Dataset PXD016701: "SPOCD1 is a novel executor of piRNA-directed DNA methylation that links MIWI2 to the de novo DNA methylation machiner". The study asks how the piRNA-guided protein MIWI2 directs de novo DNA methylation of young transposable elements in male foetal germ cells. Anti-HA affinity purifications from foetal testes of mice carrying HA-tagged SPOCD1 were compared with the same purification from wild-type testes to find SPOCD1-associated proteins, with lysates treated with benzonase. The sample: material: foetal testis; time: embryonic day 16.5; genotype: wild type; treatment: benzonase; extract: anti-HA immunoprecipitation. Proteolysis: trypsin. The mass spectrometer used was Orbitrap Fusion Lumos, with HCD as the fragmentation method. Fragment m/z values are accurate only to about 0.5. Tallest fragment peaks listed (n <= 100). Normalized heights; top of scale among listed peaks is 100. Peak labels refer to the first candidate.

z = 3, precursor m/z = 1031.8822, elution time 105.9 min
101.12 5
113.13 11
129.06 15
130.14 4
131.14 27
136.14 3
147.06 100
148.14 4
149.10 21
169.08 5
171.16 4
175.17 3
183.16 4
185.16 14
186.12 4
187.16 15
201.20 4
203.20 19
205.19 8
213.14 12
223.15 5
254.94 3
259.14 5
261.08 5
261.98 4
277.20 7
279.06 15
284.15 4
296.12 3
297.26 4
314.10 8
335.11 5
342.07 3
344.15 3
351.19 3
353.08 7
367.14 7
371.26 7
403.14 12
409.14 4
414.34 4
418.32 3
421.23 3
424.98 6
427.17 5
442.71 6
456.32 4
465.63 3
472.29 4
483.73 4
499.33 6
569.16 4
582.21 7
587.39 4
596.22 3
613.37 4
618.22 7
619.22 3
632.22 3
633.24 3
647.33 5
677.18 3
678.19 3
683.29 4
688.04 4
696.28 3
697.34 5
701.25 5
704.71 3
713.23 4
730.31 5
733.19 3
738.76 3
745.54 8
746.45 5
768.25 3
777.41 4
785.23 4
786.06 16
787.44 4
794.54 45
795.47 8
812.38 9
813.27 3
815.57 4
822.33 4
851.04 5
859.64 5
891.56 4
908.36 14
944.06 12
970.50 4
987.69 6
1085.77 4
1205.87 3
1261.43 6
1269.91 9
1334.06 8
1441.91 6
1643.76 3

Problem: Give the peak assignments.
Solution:
m/z 136.14: immonium Y
m/z 175.17: y1
m/z 185.16: a2
m/z 213.14: b2
m/z 296.12: b3-18
m/z 418.32: y3
m/z 427.17: b4
m/z 618.22: y5
m/z 619.22: y5 isotope
m/z 733.19: y6
m/z 794.54: y14^2
m/z 812.38: b7
m/z 813.27: b7 isotope
m/z 908.36: y16^2 or b8-17
m/z 1269.91: y23^2
m/z 1334.06: y24^2

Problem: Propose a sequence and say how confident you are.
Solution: VITLEQQLPVSANLPPGYLNVNDAESRR 99%